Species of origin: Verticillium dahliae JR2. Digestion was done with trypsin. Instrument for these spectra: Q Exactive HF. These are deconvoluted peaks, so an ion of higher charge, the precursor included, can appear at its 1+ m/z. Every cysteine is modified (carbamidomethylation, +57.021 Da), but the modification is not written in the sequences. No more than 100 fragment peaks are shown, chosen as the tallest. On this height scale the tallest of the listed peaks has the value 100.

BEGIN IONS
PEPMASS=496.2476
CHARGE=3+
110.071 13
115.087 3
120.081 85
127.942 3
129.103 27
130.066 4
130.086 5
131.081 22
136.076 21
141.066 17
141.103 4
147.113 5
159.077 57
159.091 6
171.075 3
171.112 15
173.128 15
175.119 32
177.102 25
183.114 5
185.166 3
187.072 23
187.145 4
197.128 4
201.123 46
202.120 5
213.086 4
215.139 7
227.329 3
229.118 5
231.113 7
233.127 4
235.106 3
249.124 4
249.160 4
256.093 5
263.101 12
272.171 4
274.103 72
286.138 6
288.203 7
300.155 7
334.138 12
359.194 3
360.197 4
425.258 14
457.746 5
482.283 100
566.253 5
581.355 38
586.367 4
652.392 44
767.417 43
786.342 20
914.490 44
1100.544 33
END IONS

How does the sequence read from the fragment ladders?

Precursor m/z 496.2476 at 3+ works out to 1485.721 Da neutral mass.

y series, read from the C-terminus, beginning at water plus a proton (19.018):
y1 175.119: +156.101 = R
y2 288.203: +113.084 = L/I
y3 425.258: +137.055 = H
y4 482.283: +57.025 = G
y5 581.355: +99.072 = V
y6 652.392: +71.037 = A
y7 767.417: +115.025 = D
y8 914.490: +147.073 = F
y10 1100.544: +186.054 = tentatively A + D, or E + G, order unknown
End of the y ladder to MH+: 386.18 = unidentified residues

Series: b; read from: N-terminus; start: a proton (1.007):
b2 159.077: +158.070 = tentatively A + S, or G + T, order unknown
b3 274.103: +115.026 = D

The complement of y 1100.544 lies 113.09 from b 274.103: L/I

Putting the steps together: <158.070>DL<186.054>FDAVGHLR. This is not a full sequence. Any L could be I.

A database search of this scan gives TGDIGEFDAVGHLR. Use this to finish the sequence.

158.070: TG, 158.069 by calculation
186.054: GE, 186.064 by calculation
Peptide mass: 1485.721 Da (calculated).

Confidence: 99%
Marked peaks:
* 175.119 = y1
* 288.203 = y2
* 425.258 = y3
* 482.283 = y4
* 581.355 = y5
* 652.392 = y6
* 767.417 = y7
* 914.490 = y8
* 457.746 = y8 2+
* 1100.544 = y10
* 159.077 = b2
* 274.103 = b3
* 141.066 = b2-H2O
* 256.093 = b3-H2O
* 131.081 = a2
* 171.112 = IG internal
* 187.072 = GE internal
* 201.123 = DI-CO internal
* 229.118 = DI internal
* 235.106 = FD-CO internal
* 263.101 = FD internal
* 286.138 = GDI internal
* 300.155 = IGE internal
* 334.138 = GEF internal
* 110.071 = imm. H
* 120.081 = imm. F